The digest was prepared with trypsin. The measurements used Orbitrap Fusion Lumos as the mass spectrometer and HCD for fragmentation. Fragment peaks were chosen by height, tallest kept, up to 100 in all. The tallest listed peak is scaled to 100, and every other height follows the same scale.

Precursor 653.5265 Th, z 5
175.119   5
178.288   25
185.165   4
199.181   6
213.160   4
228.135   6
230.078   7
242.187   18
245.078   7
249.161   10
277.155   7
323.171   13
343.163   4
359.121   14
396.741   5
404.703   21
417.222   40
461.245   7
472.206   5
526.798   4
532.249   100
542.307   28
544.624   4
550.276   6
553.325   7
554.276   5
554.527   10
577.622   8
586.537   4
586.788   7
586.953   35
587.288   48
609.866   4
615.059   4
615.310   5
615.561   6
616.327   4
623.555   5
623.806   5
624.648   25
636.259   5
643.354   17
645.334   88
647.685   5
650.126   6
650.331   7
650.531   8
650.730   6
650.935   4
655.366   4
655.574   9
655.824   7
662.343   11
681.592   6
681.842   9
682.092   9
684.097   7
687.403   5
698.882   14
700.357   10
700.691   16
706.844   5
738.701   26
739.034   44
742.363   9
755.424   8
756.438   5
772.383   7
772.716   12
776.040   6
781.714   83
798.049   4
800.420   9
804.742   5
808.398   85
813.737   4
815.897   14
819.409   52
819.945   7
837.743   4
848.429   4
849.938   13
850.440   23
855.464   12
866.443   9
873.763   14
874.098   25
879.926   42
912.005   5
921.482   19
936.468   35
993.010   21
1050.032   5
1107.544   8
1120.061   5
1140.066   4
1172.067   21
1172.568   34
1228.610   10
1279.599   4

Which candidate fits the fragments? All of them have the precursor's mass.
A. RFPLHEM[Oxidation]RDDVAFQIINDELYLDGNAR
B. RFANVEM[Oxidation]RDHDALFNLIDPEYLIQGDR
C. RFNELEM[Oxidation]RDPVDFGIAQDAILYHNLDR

RFPLHEM[Oxidation]RDDVAFQIINDELYLDGNAR, choice A.

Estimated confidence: high
Peak annotations: 175.119 (y1) | 228.135 (internal IN) | 230.078 (internal ND) | 245.078 (internal DE) | 249.161 (internal LY-28) | 277.155 (internal LY) | 323.171 (y6^2) | 343.163 (internal IND) | 359.121 (internal NDE) | 404.703 (y7^2) | 417.222 (y4) | 461.245 (y8^2) | 472.206 (internal INDE) | 532.249 (y5) | 586.953 (b14^3) | 587.288 (b14^3+i) | 624.648 (b15^3) | 645.334 (y6) | 650.126 (precursor-17^5) | 650.331 (precursor-17^5+i) | 650.531 (precursor-17^5+2i) | 650.730 (precursor-17^5+3i) | 662.343 (b16^3) | 700.357 (b17^3) | 700.691 (b17^3+i) | 706.844 (b11^2) | 738.701 (b18^3) | 739.034 (b18^3+i) | 742.363 (b12^2) | 781.714 (b19^3) | 808.398 (y7) | 815.897 (b13^2) | 819.409 (b20^3) | 873.763 (b21^3) | 874.098 (b21^3+i) | 879.926 (b14^2) | 921.482 (y8) | 936.468 (b15^2) | 993.010 (b16^2) | 1050.032 (b17^2) | 1107.544 (b18^2) | 1172.067 (b19^2) | 1172.568 (b19^2+i) | 1228.610 (b20^2) | 1279.599 (y11)